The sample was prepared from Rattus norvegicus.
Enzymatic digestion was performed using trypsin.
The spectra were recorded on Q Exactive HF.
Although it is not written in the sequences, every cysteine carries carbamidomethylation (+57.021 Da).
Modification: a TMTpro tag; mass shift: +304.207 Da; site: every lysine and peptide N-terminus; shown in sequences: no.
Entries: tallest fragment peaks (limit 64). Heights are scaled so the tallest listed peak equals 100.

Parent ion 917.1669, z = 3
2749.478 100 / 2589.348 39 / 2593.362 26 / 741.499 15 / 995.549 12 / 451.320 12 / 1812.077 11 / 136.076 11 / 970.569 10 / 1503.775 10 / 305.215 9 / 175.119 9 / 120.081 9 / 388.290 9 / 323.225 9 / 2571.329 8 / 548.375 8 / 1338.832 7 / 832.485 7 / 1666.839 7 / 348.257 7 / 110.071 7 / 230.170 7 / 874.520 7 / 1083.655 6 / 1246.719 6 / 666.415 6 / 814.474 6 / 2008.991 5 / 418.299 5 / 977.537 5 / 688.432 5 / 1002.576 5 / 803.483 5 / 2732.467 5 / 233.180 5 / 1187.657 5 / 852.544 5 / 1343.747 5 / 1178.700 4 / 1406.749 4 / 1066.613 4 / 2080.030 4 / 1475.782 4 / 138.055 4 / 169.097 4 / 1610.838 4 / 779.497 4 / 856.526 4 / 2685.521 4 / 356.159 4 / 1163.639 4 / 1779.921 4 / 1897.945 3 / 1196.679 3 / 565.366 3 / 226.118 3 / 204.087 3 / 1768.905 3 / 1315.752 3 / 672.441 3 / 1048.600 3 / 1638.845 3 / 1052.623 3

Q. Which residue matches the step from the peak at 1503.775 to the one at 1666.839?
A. For a gap of 163.064, the match is tyrosine (Y), with residue mass 163.063.

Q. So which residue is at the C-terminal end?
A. Arginine (R).

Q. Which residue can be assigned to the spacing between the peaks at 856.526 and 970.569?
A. The spacing of 114.043 matches asparagine (N), whose residue mass is 114.043.

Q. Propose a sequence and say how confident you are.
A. KDEASGFCYLNDAVLGILR
Reliability: secure

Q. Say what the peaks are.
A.
175.119 y1
741.499 y7
856.526 y8
970.569 y9
1083.655 y10
1246.719 y11
1406.749 y12
1610.838 y14
1768.905 y16
1897.945 y17
852.544 b2
1052.623 b4
1196.679 b6
1343.747 b7
1503.775 b8
1666.839 b9
1779.921 b10
2008.991 b12
2080.030 b13
1315.752 a7
1475.782 a8
1638.845 a9
2749.478 precursor
120.081 Imm-F
136.076 Imm-Y
305.215 intact tag

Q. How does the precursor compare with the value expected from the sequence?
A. theoretical_mz=917.1661; error=+0.8 ppm.